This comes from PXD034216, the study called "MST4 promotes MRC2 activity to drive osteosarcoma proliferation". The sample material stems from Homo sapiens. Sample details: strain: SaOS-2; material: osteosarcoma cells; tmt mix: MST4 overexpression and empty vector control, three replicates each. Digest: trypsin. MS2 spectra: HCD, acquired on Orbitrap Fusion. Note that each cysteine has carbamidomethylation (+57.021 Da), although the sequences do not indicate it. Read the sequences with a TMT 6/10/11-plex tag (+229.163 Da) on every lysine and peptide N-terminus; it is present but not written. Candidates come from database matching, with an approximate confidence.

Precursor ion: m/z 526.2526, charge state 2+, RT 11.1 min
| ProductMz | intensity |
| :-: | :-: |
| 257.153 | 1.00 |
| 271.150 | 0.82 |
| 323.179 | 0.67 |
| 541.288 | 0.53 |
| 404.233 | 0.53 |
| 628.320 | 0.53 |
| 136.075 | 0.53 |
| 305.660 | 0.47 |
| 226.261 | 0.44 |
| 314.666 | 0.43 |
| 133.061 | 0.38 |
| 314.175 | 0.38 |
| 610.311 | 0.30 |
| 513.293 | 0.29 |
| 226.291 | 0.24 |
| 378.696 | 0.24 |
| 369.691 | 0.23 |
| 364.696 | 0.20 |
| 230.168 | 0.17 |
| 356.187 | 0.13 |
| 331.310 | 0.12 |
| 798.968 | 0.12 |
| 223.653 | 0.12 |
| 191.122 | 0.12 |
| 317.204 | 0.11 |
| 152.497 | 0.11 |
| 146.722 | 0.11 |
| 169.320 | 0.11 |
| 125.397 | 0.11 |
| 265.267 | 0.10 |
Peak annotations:
y1 +N: 133.06
b1 +S: 317.20
b2 +S: 404.23
b3 +H: 541.29
b4 +S: 628.32
b4++: 314.67
b5++ +Q: 378.70
b4-H2O: 610.31
b4-H2O++: 305.66
b5-H2O++: 369.69
a3: 513.29
Imm-Y: 136.08
intact tag: 230.17
Proposed peptide: SSHSQYN
ID confidence: high, 98%
Precursor mass error: -2.5 ppm | Explained intensity: 49% | Bond coverage: 6 of 6 | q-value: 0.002 | Source protein: Protein CDV3 homolog (CDV3, Q9UKY7) | Observed mass: 1050.491 Da | Stretches of unproven order: none